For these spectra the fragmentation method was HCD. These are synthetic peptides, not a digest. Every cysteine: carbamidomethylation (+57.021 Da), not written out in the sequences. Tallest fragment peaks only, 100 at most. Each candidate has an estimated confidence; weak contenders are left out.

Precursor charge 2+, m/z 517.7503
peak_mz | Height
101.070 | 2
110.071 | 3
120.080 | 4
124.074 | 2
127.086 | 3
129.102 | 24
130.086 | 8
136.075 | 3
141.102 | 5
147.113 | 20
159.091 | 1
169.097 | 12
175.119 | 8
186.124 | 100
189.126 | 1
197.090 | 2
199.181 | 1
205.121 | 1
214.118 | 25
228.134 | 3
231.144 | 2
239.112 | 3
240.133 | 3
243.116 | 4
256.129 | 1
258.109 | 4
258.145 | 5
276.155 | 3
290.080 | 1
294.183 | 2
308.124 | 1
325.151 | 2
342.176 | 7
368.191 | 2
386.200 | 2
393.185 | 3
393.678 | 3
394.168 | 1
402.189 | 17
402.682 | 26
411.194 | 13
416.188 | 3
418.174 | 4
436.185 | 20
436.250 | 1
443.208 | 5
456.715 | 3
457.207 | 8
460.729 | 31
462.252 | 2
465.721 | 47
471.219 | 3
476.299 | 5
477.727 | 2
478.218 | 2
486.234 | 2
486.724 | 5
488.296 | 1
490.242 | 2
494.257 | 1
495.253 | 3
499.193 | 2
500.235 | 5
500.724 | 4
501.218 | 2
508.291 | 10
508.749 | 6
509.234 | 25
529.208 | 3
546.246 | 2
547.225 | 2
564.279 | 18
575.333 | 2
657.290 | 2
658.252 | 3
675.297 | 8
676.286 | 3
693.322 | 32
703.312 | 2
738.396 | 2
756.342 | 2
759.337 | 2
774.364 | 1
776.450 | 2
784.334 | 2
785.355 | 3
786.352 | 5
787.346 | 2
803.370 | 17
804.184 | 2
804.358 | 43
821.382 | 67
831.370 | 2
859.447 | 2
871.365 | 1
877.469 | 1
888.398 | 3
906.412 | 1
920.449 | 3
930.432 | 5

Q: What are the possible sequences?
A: NVQEKCEK
Posterior probability: 99%

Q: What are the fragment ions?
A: 186.12: a2; 821.38: y6; 804.36: y6-NH3; 693.32: y5; 460.73: y7^2+; 402.68: y6-NH3^2+; 509.23: precursor-NH3^2+; 214.12: b2; 129.10: y1-H2O; 436.19: y3; 147.11: y1; 564.28: y4; 402.19: y6-H2O^2+; 803.37: y6-H2O; 411.19: y6^2+; 130.09: y1-NH3; 342.18: b3; 508.75: precursor-H2O^2+; 258.15: y2-H2O; 258.11: QE internal; 418.17: y3-H2O; 471.22: b4; 276.16: y2; 920.45: y7; 228.13: VQ internal; 101.07: imm. Q; 759.34: b6; 368.19: QEK-H2O internal; 197.09: b2-NH3; 325.15: b3-NH3; 386.20: QEK internal; 290.08: CE internal; 871.37: b7-NH3

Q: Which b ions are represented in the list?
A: b2, b3, b4 and b6.